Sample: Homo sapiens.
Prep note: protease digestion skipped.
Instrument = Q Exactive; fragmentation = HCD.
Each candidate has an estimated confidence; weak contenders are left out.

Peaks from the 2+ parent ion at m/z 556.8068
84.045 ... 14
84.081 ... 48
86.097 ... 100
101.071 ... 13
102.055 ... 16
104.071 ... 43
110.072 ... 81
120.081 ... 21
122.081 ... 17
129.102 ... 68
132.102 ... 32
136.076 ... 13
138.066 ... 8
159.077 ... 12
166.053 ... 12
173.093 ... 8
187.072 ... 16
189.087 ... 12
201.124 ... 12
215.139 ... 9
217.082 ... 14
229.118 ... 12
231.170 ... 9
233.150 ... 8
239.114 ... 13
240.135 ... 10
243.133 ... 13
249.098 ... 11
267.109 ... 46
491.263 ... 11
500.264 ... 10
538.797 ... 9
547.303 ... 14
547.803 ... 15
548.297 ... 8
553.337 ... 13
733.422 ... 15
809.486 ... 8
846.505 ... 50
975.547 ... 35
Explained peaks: {"132.102": "y1 +L", "233.150": "y2 +T", "733.422": "y7", "846.505": "y8 +I", "975.547": "y9 +E", "267.109": "b2 +HE", "491.263": "b9^2", "215.139": "y2-18", "249.098": "b2-18", "239.114": "a2", "547.803": "prec-18^2", "548.297": "prec-17^2", "189.087": "int. ST", "201.124": "int. SI", "243.133": "int. EI", "84.045": "Imm-E-18", "86.097": "Imm-L/I", "102.055": "Imm-E", "110.072": "Imm-H"}
What it could be:
* HEIGRSISTL (99%)
Elemental formula: C47H81N15O16
Theoretical neutral mass: 1111.5986 Da
Mass error: +0.4 ppm
Matched intensity: 57%
Backbone bonds with an ion: 5 of 9
Protein match: Anion exchange protein 2 (SLC4A2, P04920)
Neutral mass: 1111.599 Da